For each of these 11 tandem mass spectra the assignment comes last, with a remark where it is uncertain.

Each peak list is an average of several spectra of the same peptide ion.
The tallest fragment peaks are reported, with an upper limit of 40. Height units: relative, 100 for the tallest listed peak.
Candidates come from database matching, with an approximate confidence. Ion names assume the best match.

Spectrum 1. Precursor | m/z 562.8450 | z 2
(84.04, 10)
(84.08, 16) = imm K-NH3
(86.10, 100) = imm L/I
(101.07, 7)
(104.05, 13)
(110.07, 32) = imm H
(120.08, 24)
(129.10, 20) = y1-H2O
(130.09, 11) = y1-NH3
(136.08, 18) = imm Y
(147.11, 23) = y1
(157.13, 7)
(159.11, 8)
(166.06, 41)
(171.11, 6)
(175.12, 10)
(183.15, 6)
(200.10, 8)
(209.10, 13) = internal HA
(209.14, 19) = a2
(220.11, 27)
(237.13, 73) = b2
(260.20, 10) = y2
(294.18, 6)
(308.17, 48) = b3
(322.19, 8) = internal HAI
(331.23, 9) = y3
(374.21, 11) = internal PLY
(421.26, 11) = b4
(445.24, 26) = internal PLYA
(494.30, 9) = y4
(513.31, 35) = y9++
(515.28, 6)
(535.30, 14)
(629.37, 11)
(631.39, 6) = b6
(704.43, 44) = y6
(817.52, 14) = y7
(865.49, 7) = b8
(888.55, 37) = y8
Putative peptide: VHAIPLYAIK - 99%
Calculated monoisotopic mass: 1123.6754 Da | Protein's organism: Escherichia coli

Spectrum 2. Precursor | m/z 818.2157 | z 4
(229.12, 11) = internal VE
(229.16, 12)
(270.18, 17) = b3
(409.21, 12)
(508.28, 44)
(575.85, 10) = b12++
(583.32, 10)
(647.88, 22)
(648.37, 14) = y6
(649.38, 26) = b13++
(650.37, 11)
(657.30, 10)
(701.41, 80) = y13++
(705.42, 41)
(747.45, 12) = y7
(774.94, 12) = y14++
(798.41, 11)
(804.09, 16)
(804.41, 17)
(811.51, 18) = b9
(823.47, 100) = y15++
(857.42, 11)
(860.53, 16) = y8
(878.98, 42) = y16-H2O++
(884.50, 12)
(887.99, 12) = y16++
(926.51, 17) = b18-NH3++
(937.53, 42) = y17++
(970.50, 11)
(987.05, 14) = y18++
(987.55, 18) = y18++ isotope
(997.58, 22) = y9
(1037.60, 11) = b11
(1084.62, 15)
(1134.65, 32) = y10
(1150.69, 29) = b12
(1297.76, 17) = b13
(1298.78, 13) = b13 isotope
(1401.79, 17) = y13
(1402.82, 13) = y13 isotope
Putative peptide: VAVAGSVKVPELFVVEPFPAVHHLVSTITAR - 99%
Calculated monoisotopic mass: 3268.8336 Da

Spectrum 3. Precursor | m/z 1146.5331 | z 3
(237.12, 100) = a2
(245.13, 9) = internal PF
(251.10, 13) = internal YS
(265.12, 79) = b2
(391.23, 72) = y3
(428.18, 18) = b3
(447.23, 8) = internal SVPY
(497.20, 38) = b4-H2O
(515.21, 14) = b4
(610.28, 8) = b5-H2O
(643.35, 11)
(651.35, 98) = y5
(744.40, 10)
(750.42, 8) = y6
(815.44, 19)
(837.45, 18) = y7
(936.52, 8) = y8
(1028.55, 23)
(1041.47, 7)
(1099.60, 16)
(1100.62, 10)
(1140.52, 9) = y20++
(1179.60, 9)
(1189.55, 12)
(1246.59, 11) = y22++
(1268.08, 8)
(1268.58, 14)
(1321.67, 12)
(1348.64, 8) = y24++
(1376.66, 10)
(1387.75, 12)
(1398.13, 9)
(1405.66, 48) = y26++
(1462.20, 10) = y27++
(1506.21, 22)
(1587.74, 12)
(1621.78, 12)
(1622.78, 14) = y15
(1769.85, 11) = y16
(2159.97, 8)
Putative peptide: TYYSIGGGFIVDEEHFGQDAAN[+0.9840]EVSVPYPFK - 55% / TYYSIGGGFIVDEEHFGQ[+0.9840]DAANEVSVPYPFK - 30%
Protein's organism: Escherichia coli

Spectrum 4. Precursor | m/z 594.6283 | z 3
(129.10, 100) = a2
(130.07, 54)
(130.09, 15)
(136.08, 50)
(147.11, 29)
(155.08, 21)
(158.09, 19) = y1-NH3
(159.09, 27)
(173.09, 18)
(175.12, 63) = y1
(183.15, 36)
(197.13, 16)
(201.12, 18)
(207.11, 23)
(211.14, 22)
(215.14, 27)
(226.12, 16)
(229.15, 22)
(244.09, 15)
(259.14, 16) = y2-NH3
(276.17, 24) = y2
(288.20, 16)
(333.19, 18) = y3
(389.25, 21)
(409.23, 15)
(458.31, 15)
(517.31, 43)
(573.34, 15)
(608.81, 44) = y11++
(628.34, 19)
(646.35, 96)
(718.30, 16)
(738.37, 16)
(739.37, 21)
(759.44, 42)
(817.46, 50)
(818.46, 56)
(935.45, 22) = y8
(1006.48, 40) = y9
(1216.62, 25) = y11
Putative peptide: VGFFN[+0.9840]PIASEKEEGTR - 90%
Calculated monoisotopic mass: 1780.8632 Da | Protein's organism: Escherichia coli
Probably mixed in: EAEYKDWTIEQITR [z=3] - y3 389.25, y4 517.31, y5 646.35, y6 759.44

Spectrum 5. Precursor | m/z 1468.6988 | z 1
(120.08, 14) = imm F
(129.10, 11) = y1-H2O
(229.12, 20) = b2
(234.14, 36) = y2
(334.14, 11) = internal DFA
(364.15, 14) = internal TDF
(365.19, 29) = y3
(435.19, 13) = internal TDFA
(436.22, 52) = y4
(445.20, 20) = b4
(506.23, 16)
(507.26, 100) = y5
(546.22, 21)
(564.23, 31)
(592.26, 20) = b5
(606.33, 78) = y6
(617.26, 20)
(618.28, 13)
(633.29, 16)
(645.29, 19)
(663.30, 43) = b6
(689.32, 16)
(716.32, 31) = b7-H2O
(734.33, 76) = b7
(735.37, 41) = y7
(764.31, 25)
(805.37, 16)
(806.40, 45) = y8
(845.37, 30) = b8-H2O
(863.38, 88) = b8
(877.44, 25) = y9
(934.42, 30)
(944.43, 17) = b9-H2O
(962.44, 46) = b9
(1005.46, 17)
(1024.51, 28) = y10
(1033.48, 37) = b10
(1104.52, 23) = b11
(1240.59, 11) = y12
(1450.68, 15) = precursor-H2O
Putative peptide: VETDFAAEVAAMSK - 99%
Calculated monoisotopic mass: 1467.6915 Da | Protein's organism: Escherichia coli

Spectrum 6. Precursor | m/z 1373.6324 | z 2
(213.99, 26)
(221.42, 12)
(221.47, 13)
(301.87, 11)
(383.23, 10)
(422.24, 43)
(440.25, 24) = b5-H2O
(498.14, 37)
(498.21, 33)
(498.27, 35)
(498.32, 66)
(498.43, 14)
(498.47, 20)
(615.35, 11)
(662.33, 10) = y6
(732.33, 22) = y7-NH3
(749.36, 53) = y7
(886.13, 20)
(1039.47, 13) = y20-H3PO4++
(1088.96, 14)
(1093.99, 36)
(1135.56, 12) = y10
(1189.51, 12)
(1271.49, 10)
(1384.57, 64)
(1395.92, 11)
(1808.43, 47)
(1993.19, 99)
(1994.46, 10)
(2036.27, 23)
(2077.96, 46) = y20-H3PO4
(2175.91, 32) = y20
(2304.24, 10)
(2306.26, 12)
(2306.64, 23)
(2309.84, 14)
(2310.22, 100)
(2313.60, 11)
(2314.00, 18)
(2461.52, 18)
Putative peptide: VASISLPTSC[+57.0215]ASAGT[+79.9663]QC[+57.0215]LISGWGNTK - 40% / VASISLPTSC[+57.0215]AS[+79.9663]AGTQC[+57.0215]LISGWGNTK - 15%

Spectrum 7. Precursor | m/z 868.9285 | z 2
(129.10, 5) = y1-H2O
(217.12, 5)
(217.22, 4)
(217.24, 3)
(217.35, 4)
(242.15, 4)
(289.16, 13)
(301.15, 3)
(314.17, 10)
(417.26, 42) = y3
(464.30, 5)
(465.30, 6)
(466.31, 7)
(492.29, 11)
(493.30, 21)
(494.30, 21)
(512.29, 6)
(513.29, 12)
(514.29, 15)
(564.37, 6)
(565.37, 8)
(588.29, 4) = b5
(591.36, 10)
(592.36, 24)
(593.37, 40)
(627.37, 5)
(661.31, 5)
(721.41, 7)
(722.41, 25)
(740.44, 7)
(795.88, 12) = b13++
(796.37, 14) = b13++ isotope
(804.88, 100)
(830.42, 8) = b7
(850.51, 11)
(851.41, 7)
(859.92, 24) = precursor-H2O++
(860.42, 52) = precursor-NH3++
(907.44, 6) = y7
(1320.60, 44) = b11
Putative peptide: VMNSRLEFNNDNRK - 90%
Calculated monoisotopic mass: 1735.8424 Da | Protein's organism: Escherichia coli

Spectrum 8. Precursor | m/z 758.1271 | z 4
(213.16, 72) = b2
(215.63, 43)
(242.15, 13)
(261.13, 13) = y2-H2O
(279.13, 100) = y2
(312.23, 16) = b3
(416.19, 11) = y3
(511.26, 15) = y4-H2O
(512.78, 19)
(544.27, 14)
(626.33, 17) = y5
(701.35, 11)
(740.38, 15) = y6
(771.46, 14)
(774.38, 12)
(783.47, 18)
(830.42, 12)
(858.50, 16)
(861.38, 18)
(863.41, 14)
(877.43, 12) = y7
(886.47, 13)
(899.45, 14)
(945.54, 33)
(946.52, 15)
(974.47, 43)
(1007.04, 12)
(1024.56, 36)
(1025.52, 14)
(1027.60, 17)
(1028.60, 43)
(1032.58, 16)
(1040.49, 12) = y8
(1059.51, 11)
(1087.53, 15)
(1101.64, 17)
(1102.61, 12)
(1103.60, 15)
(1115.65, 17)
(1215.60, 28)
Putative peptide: VLVMYLGHAVELGTYDEVYHNPLHPY - 90%
Calculated monoisotopic mass: 3028.4793 Da | Protein's organism: Escherichia coli

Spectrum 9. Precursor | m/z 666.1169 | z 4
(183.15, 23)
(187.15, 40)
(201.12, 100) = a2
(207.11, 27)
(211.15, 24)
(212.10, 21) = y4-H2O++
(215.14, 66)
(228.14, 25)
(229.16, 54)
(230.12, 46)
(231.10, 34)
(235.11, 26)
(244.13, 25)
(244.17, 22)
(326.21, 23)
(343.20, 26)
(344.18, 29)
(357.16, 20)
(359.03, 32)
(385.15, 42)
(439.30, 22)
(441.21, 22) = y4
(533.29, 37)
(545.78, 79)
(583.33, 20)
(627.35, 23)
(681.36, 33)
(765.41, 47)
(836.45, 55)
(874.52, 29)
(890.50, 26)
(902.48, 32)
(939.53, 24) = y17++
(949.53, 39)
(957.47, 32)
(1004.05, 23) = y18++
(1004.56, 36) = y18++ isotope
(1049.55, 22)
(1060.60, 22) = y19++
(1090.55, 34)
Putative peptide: VEALEIEVAELKQRLDSLLAHLGD - 60%

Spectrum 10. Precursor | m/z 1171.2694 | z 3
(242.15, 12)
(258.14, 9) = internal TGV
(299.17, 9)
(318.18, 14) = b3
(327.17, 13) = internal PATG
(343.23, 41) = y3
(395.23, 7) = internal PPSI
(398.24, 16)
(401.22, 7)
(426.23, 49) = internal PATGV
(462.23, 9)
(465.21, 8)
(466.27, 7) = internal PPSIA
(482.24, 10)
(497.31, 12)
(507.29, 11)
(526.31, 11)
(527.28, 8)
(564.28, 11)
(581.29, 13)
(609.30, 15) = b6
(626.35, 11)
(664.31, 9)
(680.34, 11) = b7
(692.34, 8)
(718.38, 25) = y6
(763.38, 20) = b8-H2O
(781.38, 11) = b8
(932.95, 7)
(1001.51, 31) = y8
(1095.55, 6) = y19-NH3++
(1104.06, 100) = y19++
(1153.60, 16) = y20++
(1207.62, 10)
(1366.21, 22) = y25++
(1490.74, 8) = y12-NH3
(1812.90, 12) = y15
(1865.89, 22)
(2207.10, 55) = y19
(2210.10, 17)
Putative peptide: VAFAGYATPATGVVPPSIAYAQSYKPWPYDPVK - 90%
Calculated monoisotopic mass: 3510.7864 Da | Protein's organism: Escherichia coli

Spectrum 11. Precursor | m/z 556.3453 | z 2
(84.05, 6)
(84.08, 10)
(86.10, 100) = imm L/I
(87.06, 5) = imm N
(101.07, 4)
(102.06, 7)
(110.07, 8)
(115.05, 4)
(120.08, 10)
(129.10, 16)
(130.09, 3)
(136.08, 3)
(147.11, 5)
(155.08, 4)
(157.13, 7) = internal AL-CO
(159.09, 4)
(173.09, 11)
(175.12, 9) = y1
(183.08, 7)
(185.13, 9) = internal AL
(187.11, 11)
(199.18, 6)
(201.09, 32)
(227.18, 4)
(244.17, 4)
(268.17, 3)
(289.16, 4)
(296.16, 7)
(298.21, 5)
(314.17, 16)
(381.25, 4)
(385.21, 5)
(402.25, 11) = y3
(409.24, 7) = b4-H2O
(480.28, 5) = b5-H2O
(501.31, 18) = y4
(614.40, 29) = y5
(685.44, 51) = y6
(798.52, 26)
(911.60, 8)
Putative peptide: VLVDALVNIR - 99%
Calculated monoisotopic mass: 1110.6761 Da

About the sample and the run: Source species: Escherichia coli. Fragmentation technique: HCD.